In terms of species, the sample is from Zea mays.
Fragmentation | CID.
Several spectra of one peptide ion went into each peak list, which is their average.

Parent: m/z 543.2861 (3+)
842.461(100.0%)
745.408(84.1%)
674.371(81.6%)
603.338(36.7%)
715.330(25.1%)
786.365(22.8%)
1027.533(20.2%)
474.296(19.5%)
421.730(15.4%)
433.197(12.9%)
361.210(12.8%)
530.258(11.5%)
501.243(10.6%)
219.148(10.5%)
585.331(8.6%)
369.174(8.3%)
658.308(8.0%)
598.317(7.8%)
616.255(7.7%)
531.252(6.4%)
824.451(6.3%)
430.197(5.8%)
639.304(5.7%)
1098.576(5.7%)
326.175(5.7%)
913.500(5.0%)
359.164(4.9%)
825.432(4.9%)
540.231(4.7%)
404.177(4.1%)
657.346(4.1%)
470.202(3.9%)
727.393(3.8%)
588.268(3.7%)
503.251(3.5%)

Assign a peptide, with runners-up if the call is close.
- FVADPAGGAPAAELSVR [99%]

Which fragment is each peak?
a2 219.148, y3 361.210, int PAAE 369.174, y8++ 421.730, b4 433.197, y4 474.296, b5 530.258, b5 iso1 531.252, y5-H2O 585.331, y13++ 598.317, y5 603.338, y6-NH3 657.346, b7 658.308, y6 674.371, b8 715.330, y7-H2O 727.393, y7 745.408, b9 786.365, y8-H2O 824.451, y8-NH3 825.432, y8 842.461, y9 913.500, y11 1027.533, y12 1098.576